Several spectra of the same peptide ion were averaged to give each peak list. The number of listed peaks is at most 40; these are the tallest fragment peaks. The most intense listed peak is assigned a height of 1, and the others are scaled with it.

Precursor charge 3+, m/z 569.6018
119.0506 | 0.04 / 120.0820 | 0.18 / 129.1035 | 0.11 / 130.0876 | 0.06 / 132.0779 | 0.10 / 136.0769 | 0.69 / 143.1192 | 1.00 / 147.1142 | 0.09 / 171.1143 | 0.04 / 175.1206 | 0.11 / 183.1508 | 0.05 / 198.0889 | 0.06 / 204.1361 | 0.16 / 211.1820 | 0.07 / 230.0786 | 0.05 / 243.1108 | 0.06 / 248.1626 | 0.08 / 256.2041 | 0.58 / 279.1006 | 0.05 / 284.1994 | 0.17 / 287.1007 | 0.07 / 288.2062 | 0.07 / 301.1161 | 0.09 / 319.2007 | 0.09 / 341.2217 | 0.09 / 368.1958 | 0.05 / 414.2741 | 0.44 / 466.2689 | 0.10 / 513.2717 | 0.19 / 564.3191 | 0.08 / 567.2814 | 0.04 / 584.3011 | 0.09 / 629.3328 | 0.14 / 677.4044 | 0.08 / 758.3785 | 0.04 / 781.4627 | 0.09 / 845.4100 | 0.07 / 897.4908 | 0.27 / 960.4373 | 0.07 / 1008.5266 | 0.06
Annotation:
147.1142 y(1)
248.1626 y(2)
319.2007 y(3)
466.2689 y(4)
629.3328 y(5)
758.3785 y(6)
845.4100 y(7)
960.4373 y(8)
171.1143 b(1)
284.1994 b(2)
513.2717 b(4)
129.1035 y(1)-H2O
130.0876 y(1)-NH3
567.2814 b(5)-NH3
143.1192 a(1)
256.2041 a(2)
230.0786 int ND
279.1006 int YD
301.1161 int NDA
120.0820 immonium F
136.0769 immonium Y
Possible peptides:
1. [Carbamidomethyl]-LINDAYDSEYFATK | 99%
Calculated mass: 1705.7835 Da | Explained intensity: 66% | Bond coverage: 11 of 13

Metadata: Source organism: Escherichia coli. The fragments were produced by HCD.